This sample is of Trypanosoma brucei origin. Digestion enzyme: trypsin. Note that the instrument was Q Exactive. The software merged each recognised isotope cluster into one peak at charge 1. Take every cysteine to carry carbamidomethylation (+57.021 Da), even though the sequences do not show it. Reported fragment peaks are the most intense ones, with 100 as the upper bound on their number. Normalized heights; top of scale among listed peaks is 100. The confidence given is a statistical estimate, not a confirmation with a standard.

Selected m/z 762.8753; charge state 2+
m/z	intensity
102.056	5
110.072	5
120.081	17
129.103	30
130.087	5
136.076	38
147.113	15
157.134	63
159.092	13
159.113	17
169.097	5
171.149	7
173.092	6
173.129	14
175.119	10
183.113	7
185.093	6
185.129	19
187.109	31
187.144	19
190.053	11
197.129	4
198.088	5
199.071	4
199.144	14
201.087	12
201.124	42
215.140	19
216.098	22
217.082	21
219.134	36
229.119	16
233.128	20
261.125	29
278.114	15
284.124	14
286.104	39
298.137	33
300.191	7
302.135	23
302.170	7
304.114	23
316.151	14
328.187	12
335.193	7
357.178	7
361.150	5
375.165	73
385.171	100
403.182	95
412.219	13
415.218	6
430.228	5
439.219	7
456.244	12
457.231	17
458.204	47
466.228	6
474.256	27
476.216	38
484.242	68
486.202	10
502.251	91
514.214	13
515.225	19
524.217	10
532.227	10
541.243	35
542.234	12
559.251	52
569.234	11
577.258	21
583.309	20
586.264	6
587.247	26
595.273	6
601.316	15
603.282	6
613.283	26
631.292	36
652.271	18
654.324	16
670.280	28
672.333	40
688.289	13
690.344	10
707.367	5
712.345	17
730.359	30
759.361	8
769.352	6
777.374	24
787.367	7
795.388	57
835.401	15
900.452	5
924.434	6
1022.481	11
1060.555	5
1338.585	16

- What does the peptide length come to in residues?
  14 amino acid residues.

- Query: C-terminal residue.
  Serine, symbol S.

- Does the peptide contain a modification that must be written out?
  Negative.

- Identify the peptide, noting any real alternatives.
  VSDTVVEPYNTTLS
Confidence: 99%
Other possibilities: -

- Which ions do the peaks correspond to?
  immonium E at 102.056, immonium Y at 136.076, a2 at 159.113, b2-H2O at 169.097, b2 at 187.109, y2-H2O at 201.124, y2 at 219.134, b3-H2O at 284.124, int(SDT-H2O) at 286.104, int(TVV) at 300.191, b3 at 302.135, y3-H2O at 302.170, int(SDT) at 304.114, int(DTV) at 316.151, int(VVE) at 328.187, int(PYN) at 375.165, b4-H2O at 385.171, b4 at 403.182, int(DTVV) at 415.218, int(NTTL) at 430.228, a5 at 474.256, int(PYNT) at 476.216, b5-H2O at 484.242, b5 at 502.251, int(PYNTT) at 577.258, b6-H2O at 583.309, b6 at 601.316, int(PYNTTL) at 690.344, b7-H2O at 712.345, b7 at 730.359, y7-H2O at 777.374, y7 at 795.388, y8 at 924.434